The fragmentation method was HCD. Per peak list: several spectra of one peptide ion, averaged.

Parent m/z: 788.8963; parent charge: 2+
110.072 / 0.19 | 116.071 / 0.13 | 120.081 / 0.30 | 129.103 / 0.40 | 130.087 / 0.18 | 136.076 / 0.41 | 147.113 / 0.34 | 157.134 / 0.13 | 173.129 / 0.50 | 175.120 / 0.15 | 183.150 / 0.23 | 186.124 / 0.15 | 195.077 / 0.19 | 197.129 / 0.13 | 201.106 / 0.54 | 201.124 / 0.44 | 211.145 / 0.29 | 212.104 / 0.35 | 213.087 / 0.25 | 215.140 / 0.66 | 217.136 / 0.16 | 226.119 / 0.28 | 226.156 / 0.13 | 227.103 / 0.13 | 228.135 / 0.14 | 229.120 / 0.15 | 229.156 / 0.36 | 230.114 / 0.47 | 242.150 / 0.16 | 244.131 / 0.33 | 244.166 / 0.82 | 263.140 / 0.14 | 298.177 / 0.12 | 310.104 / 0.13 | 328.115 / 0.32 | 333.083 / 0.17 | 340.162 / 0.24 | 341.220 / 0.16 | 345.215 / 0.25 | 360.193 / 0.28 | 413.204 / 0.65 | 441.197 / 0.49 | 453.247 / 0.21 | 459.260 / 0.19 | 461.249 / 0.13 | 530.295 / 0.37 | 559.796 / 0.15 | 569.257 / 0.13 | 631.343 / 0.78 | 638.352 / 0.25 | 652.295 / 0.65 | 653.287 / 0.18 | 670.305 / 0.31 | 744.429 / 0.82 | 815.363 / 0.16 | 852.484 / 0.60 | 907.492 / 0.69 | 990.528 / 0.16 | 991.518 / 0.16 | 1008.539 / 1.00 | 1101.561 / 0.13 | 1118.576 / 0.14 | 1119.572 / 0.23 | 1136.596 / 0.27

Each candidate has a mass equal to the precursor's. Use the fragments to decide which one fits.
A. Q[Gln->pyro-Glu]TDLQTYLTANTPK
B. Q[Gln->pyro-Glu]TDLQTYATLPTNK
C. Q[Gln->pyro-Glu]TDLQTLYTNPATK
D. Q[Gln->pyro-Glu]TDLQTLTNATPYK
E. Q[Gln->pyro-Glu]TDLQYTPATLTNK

Answer A: Q[Gln->pyro-Glu]TDLQTYLTANTPK. A count of matched b and y ions gives 15 for A, 12 for B, 11 for C, 9 for D and 8 for E.

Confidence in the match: firm, 99%
Assigned peaks: 129.103 y1-H2O, 130.087 y1-NH3, 136.076 imm Y, 147.113 y1, 195.077 b2-H2O, 197.129 int. LT-H2O, 201.124 int. DL-CO, 212.104 int. QT-H2O, 213.087 b2, 215.140 int. LT, 226.156 y2-H2O, 229.120 int. DL, 230.114 int. QT, 242.150 int. LQ, 244.166 y2, 310.104 b3-H2O, 328.115 b3, 345.215 y3, 413.204 a4, 441.197 b4, 459.260 y4, 530.295 y5, 559.796 y10-H2O^2+, 569.257 b5, 631.343 y6, 652.295 b6-H2O, 653.287 b6-H2O isotope, 670.305 b6, 744.429 y7, 815.363 b7-H2O, 907.492 y8, 990.528 y9-H2O, 991.518 y9-NH3, 1008.539 y9, 1119.572 y10-NH3, 1136.596 y10